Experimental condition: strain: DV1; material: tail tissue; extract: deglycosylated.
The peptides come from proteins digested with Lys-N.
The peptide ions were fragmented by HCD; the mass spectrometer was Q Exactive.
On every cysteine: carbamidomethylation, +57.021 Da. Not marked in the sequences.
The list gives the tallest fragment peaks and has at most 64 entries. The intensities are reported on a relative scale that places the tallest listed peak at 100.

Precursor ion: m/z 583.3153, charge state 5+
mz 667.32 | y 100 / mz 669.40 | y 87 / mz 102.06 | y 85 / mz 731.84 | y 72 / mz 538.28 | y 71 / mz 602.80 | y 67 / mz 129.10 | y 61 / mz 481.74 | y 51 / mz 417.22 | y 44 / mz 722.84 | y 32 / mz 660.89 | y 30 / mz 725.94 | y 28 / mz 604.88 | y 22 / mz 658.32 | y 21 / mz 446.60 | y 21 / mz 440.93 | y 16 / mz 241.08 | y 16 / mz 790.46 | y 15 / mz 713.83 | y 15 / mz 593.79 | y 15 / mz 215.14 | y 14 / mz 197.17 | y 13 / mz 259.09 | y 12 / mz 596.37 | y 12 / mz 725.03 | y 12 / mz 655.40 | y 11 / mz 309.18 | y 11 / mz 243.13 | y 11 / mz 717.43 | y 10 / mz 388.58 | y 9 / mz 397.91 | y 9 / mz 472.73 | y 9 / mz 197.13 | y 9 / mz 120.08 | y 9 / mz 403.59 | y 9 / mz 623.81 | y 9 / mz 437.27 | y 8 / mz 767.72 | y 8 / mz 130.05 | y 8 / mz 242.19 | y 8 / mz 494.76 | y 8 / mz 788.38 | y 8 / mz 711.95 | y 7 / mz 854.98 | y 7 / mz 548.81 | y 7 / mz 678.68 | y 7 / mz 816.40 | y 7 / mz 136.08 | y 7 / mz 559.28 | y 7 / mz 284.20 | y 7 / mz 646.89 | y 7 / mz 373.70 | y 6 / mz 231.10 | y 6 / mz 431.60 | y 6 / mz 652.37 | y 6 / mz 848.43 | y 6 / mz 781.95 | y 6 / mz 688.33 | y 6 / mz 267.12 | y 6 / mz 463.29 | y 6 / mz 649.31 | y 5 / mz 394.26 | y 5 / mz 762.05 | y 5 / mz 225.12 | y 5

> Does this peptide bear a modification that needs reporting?
None.

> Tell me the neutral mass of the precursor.
In daltons, 2911.540, from (m/z − 1.00728) × 5.

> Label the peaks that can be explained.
{"309.18": "y5²⁺", "373.70": "y6²⁺", "417.22": "y7²⁺", "481.74": "y8²⁺", "538.28": "y9²⁺", "602.80": "y10²⁺", "667.32": "y11²⁺", "731.84": "y12²⁺", "788.38": "y13²⁺", "725.03": "y18³⁺", "767.72": "y19³⁺", "848.43": "y21³⁺", "242.19": "b2", "604.88": "b10²⁺", "403.59": "b10³⁺", "669.40": "b11²⁺", "446.60": "b11³⁺", "725.94": "b12²⁺", "790.46": "b13²⁺", "854.98": "b14²⁺", "816.40": "y7-NH3", "472.73": "y8-H2O²⁺", "593.79": "y10-H2O²⁺", "658.32": "y11-H2O²⁺", "722.84": "y12-H2O²⁺", "596.37": "b10-NH3²⁺", "660.89": "b11-NH3²⁺", "717.43": "b12-NH3²⁺", "781.95": "b13-NH3²⁺", "215.14": "EL-CO internal", "225.12": "EL-H2O internal", "231.10": "EE-CO internal", "241.08": "EE-H2O internal", "243.13": "EL internal", "259.09": "EE internal", "102.06": "Imm-E"}

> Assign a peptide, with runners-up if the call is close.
{"KIKELQARIQELEEELESERQARS": 0.99}

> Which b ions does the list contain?
b2, b10, b11, b12, b13 and b14.

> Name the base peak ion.
The peak at m/z 667.32 is the ion y11²⁺, which here means the last 11 residues (EELESERQARS), charge 2+.